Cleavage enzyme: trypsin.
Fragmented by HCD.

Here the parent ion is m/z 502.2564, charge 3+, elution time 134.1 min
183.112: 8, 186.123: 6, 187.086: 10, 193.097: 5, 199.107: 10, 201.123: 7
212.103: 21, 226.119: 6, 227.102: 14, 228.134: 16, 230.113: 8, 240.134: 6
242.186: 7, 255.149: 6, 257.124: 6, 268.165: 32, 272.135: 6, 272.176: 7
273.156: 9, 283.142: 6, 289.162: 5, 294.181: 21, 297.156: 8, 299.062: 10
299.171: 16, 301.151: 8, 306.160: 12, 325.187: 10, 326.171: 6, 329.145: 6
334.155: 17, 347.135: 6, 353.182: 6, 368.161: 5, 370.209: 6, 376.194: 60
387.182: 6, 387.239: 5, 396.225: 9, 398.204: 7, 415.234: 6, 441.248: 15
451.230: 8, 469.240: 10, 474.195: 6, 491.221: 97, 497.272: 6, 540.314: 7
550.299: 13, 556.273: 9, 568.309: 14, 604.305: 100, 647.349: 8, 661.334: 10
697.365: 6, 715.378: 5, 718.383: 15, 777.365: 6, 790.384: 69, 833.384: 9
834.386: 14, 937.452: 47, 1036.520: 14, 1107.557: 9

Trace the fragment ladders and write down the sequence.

Converting the precursor at m/z 502.2564 (3+) to neutral mass gives 1503.747 Da.

y series, C-terminal residue first, counted from water plus a proton (19.018):
y2 289.162: +270.144 = a gap (could be N + R, in either order)
y3 376.194: +87.032 = S
y4 491.221: +115.027 = D
y5 604.305: +113.084 = L/I
y6 790.384: +186.079 = W
y7 937.452: +147.068 = F
y8 1036.520: +99.068 = V
y9 1107.557: +71.037 = A
Delta mass, final y ion to intact peptide (MH+): 397.20 = an unread stretch

b series from the N-terminal end, starting value H+ (1.007):
b(n) 230.113: +229.106 = a gap (could be Q + T, in either order)
b(n) 301.151: +71.038 = A
b(n) 398.204: +97.053 = P
b(n) 469.240: +71.036 = A
b(n) 568.309: +99.069 = V
b(n) 715.378: +147.069 = F

Sequence with mass gaps: [gap 229.106]APAVFWLDS[gap 270.144]. I and L are not distinguished.

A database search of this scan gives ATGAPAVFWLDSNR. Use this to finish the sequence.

The gap of 229.106 is ATG, calculated 229.106.
The gap of 270.144 is NR, calculated 270.144.
The peptide's calculated mass is 1503.747 Da.

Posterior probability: 99%
What each peak is: 289.16 is y2, 376.19 is y3, 491.22 is y4, 604.31 is y5, 790.38 is y6, 937.45 is y7, 1036.52 is y8, 1107.56 is y9, 230.11 is b3, 301.15 is b4, 398.20 is b5, 469.24 is b6, 568.31 is b7, 715.38 is b8, 272.14 is y2-NH3, 474.20 is y4-NH3, 387.18 is y6-NH3^2, 212.10 is b3-H2O, 283.14 is b4-H2O, 451.23 is b6-H2O, 550.30 is b7-H2O, 697.37 is b8-H2O, 273.16 is a4, 370.21 is a5, 441.25 is a6, 540.31 is a7, 226.12 is GAP internal, 240.13 is APA internal, 268.17 is PAV internal, 297.16 is GAPA internal, 306.16 is FW-CO internal, 334.16 is FW internal, 415.23 is PAVF internal